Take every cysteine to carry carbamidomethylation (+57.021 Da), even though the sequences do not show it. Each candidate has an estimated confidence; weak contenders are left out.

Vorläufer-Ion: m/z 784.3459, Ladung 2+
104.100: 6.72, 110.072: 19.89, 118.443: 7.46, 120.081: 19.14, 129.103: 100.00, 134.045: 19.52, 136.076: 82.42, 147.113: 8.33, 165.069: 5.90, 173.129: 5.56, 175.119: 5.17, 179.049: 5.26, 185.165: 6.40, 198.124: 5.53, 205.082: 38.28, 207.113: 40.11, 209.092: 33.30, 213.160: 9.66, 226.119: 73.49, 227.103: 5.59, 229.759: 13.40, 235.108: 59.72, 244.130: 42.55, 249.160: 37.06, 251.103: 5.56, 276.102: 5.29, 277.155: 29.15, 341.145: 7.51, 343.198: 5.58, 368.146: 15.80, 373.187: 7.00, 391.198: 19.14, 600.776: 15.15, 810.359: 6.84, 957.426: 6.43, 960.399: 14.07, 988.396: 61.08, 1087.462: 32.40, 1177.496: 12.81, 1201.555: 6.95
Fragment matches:
- 134.045: y1
- 205.082: y2
- 368.146: y3
- 1177.496: y10
- 244.130: b2
- 391.198: b3
- 988.396: b8
- 1087.462: b9
- 600.776: b10 2+
- 226.119: b2-H2O
- 227.103: b2-NH3
- 373.187: b3-H2O
- 960.399: a8
- 185.165: int(VL-CO)
- 207.113: int(YA-CO)
- 213.160: int(VL)
- 235.108: int(YA)
- 249.160: int(LY-CO)
- 277.155: int(LY)
- 110.072: imm. H
- 120.081: imm. F
- 136.076: imm. Y
Candidates, best first:
#1 DKFNECGHVLYAD | 0.99
Formula: C68H98N18O23S
Monoisotopic mass: 1566.6773 Da
Error: -0.0 ppm
Bond coverage: 7 of 12
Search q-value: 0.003
From protein: Heterogeneous nuclear ribonucleoprotein M (Hnrnpm, Q9D0E1)
Observed mass: 1566.677 Da
Cleavage: one end was not made by the enzyme
Order not fixed by the main ion series: D1-K2, N4-H8

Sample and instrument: Source species: Mus musculus. Peptides were produced with trypsin as the protease. Source instrument: Q Exactive HF. Note that fragments of known charge are reported as if singly charged.